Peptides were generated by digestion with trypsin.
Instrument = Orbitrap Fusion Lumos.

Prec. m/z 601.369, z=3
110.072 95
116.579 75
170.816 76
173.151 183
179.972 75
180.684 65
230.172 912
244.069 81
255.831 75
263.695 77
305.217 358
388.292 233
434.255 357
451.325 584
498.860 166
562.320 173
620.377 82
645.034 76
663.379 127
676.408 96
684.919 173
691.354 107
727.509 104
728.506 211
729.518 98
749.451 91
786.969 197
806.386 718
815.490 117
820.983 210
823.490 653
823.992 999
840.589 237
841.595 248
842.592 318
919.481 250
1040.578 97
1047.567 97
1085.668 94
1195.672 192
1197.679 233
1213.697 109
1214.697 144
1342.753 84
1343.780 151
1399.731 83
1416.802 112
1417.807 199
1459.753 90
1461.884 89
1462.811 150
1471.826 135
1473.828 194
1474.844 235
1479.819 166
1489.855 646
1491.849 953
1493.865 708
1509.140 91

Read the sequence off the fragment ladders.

Given a precursor m/z of 601.369 and a charge of 3+, the neutral mass equals 1801.085 Da.

b ladder (N-terminus first), start = proton (1.007):
b1 434.255: +433.248 = E with the terminal +304.21
b2 562.320: +128.065 = Q
b3 691.354: +129.034 = E
b4 806.386: +115.032 = D
b5 919.481: +113.095 = L/I
Remainder from the last b ion to MH+ minus water: 864.60 = tentatively K(+304.21) + K(+304.21)

So far the sequence reads (tmtpro)-EQEDL[864.60 Da], with masses in place of the unread parts. Read L as L or I.

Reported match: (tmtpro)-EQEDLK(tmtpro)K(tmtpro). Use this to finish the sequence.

864.60 = K(tmtpro)K(tmtpro) (calculated 864.604)
The peptide's calculated mass is 1801.077 Da.

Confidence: 95%
Peak labels: 305.217 tag ion; 434.255 b1; 451.325 y1; 498.860 y3 2+; 562.320 b2; 676.408 y6-NH3 2+; 684.919 y6 2+; 691.354 b3; 806.386 b4; 919.481 b5